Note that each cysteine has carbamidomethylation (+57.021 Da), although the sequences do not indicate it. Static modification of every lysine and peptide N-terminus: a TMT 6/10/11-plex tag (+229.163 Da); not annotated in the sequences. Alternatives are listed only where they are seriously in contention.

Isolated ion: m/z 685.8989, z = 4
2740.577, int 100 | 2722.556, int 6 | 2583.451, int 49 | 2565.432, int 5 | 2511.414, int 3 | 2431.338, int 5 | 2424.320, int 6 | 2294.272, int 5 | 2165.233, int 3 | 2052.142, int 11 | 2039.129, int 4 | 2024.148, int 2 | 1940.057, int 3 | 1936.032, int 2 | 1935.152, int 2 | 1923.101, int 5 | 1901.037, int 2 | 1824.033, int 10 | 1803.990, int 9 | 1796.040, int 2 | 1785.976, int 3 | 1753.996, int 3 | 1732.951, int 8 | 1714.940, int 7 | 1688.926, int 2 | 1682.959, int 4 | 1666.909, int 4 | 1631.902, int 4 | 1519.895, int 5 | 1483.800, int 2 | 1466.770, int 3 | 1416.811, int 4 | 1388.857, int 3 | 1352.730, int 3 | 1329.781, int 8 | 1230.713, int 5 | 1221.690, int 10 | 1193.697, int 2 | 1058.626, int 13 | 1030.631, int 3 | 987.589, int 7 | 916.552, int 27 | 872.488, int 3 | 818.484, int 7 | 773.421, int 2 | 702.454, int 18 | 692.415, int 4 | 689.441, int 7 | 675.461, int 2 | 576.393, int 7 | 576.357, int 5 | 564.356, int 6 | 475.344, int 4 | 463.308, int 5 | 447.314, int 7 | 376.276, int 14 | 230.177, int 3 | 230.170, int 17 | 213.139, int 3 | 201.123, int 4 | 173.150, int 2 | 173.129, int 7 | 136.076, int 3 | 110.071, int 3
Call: KDVDAAYMNKVELEAK (confidence 0.99)
PTMs: only the fixed ones
Elemental formula: C111[13C]16H210N24[15N]4O35S
Error: +0.5 ppm
Share of listed intensity explained: 62%
Cleavages seen: 14 of 15
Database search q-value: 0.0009
Measured neutral mass: 2739.566 Da
Interpreted peaks: 376.28: y1, 447.31: y2, 576.36: y3, 689.44: y4, 818.48: y5, 1388.86: y8, 1519.90: y9, 1682.96: y10, 1754.00: y11, 1940.06: y13, 2039.13: y14, 702.45: b2, 916.55: b4, 987.59: b5, 1058.63: b6, 1221.69: b7, 1352.73: b8, 1466.77: b9, 1824.03: b10, 1923.10: b11, 2052.14: b12, 2165.23: b13, 2294.27: b14, 1030.63: a6, 1193.70: a7, 1796.04: a10, 2024.15: a12, 2740.58: parent, 136.08: imm Y, 230.17: cleaved tag

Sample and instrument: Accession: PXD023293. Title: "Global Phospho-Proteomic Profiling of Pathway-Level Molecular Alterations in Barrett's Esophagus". Source species: Homo sapiens. Conditions of this sample: material: esophageal biopsy; multiplexed: Barrett's esophagus, paired adjacent normal and non-Barrett's control biopsies. The peptides result from digestion with trypsin. Measurements were performed with Q Exactive HF-X as the instrument. Where isotope peaks gave a fragment's charge, it was converted to its singly charged m/z.